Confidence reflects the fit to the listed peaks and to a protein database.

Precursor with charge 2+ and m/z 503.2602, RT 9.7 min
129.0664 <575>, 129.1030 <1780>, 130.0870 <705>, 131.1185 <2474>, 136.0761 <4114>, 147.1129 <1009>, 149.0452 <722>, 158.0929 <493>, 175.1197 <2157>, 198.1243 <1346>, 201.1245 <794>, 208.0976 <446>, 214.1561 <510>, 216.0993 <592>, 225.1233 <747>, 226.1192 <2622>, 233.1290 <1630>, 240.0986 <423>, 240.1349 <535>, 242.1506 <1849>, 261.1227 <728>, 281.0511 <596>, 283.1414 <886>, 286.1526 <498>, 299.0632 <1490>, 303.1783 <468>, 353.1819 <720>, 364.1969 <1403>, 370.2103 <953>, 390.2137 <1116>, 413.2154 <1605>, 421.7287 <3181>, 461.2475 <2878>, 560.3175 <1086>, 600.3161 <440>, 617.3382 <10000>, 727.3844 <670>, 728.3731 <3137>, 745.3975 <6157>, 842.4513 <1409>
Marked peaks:
136.08  imm. Y
158.09  y1-NH3
175.12  y1
198.12  int(PQ-CO)
216.10  int(SQ)
226.12  int(PQ)
233.13  a2
261.12  b2
283.14  int(PQG)
286.15  y2-NH3
303.18  y2
364.20  y7-H2O++
390.21  y3
413.22  y8-NH3++
421.73  y8++
461.25  y4
560.32  y5
600.32  y6-NH3
617.34  y6
727.38  y7-H2O
728.37  y7-NH3
745.40  y7
842.45  y8
Candidates, best first:
- YPQGVASQR (prob. 99%)
PTMs: none | Chemical formula: C43H68N14O14 | Theoretical neutral mass: 1004.5039 Da | Share of listed intensity explained: 75% | Backbone bonds with an ion: 8 of 8 | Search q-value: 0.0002 | Taxon: Homo sapiens | Measured neutral mass: 1004.506 Da | Residues the ladder does not order: none

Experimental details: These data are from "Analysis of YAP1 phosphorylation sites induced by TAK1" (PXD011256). Sample organism: Homo sapiens. The peptides result from digestion with trypsin. Instrument: LTQ Orbitrap Elite, HCD.